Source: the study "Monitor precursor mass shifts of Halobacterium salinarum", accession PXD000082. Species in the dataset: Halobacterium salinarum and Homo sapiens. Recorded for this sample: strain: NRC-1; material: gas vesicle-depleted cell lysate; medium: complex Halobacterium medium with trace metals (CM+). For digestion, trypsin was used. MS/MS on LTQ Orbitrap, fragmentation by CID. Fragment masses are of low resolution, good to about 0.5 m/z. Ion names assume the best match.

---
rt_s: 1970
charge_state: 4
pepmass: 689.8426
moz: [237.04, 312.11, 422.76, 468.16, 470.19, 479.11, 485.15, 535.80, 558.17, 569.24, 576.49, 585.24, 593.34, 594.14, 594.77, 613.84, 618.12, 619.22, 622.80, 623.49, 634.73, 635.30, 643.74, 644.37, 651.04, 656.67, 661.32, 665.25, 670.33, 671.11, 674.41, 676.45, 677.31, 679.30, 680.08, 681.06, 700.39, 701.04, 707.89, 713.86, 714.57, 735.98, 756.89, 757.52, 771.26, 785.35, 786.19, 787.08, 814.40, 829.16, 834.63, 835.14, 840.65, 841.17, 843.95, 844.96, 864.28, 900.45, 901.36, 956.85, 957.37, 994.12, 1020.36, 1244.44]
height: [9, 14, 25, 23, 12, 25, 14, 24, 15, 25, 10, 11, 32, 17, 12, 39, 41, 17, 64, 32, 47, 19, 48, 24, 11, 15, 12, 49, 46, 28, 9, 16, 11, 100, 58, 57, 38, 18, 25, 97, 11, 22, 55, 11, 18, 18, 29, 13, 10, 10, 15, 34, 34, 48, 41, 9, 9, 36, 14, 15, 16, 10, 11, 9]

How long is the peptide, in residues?
It contains 25 residues.

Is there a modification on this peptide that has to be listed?
None to report.

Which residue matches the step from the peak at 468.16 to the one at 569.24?
The residue matching the gap of 101.08 is threonine (T), residue mass 101.05.

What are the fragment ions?
y2 +HR 312.11, y4 +GV 468.16, y5 +T 569.24, y6 +T 670.33, y7 +T 771.26, y12 1244.44, y12^2 622.80, y13^2 +I 679.30, y14^2 +I 735.98, y15^2 +T 786.19, y16^2 +D 843.95, y18^2 +LI 956.85, y20^3 +PE 713.86, y23^3 +EDH 840.65, b2 +VH 237.04, b5 +EDH 618.12, b7^2 +PE 422.76, b8 +L 957.37, b8^2 479.11, b9^2 +I 535.80, b10^2 +D 593.34, b11^2 +T 643.74, b12^2 +I 700.39, b13^2 +I 756.89, b14^2 +G 785.35, b15^2 +G 814.40, b16^2 +T 864.28, y8 or y17^2 900.45, b5 13C 619.22

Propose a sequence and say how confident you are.
1. VHEDHPELIDTIIGGTEETTTGVHR (99%)

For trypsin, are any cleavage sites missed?
The peptide contains none.

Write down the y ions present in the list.
y2, y4, y5, y6, y7, y12, y13, y14, y15, y16, y18, y20 and y23.

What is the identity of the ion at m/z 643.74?
m/z: 643.74 | Ion: b11^2 | Description: the first 11 residues (VHEDHPELIDT), charge 2+

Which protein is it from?
Adenosylhomocysteinase (ahcY, Q9HN50, Halobacterium salinarum), residues 140 to 164.